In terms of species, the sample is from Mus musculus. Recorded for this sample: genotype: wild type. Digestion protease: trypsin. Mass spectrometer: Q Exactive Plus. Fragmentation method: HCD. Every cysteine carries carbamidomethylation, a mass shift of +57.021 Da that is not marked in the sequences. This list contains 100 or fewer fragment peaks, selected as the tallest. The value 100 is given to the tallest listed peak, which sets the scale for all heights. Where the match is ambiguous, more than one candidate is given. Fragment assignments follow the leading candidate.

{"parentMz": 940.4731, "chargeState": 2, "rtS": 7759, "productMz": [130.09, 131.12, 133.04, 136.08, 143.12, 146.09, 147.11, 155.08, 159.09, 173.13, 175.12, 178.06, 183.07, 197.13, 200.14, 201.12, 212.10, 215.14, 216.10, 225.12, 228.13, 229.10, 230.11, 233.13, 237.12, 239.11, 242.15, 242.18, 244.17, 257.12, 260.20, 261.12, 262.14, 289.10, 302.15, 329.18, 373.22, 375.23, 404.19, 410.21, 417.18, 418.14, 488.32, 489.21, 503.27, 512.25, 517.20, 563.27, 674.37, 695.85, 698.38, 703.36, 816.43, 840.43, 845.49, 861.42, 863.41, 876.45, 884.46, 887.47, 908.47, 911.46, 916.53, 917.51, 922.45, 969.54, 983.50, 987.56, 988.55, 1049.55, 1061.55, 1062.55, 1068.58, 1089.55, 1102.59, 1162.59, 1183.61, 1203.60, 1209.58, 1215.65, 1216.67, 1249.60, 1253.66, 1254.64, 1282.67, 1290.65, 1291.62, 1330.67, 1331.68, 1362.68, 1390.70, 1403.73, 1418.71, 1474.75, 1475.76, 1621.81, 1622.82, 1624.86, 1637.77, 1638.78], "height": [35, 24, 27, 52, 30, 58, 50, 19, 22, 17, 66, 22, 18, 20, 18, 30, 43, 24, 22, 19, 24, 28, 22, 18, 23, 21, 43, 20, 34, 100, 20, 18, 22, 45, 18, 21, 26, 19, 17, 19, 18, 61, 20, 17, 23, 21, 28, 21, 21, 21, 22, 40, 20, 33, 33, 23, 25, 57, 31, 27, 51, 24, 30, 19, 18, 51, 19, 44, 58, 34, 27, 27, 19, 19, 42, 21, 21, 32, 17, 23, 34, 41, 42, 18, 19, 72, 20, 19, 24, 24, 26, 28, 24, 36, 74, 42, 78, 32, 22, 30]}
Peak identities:
y1-17	130.09
y1	147.11
b3-64	212.10
y2-18	242.18
y2	260.20
y13^2	695.85
y6	698.38
y16^2	876.45
y8	884.46
precursor-64^2	908.47
y9	983.50
y12	1253.66
y13	1390.70
y14-17	1474.75
Putative peptide: GAM[Oxidation]LTHGNVVADFSGFLK
Certainty: 0.80
Lower-ranked matches: GALM[Oxidation]THGNVVADFSGFLK - 0.05
The order of two neighbouring residues is in doubt.
Measured neutral mass: 1878.932 Da